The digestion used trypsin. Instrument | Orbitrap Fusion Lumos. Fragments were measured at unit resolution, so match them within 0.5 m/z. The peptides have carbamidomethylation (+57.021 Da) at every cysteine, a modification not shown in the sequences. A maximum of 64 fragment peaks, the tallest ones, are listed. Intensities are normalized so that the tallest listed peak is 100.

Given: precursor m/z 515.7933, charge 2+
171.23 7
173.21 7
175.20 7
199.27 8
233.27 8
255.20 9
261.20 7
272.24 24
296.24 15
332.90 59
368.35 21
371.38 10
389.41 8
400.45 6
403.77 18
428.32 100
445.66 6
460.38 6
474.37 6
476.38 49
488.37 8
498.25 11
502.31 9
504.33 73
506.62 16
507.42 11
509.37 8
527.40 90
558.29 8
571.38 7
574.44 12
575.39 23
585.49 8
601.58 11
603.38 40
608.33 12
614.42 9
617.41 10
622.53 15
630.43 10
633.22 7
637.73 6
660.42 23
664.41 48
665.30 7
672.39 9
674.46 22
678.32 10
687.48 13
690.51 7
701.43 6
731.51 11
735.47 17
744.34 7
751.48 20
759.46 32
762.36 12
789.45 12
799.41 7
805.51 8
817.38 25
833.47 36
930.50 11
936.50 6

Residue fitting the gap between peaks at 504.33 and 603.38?
The residue mass of valine (V) is 99.07, which matches the gap of 99.05.

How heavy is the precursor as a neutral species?
1029.572 Da. Working: subtract the proton mass 1.00728 from the m/z, then multiply by 2.

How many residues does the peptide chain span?
10 residues in total.

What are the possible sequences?
- [-17.0265]-QLAAHVGVPR: 0.99

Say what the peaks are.
175.20 [y1], 255.20 [y2-NH3], 272.24 [y2], 296.24 [b3], 332.90 [y6++], 368.35 [y7++], 371.38 [y3], 403.77 [y8++], 428.32 [y4], 460.38 [y9++], 504.33 [b5], 509.37 [y5-H2O], 527.40 [y5], 575.39 [a6], 585.49 [b6-H2O], 603.38 [b6], 660.42 [b7], 664.41 [y6], 665.30 [y6 iso1], 731.51 [a8], 735.47 [y7], 759.46 [b8]

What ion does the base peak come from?
Ion: y4. m/z: 428.32. Corresponds to the last 4 residues (GVPR), charge 1+.

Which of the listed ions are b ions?
b3, b5, b6, b7 and b8.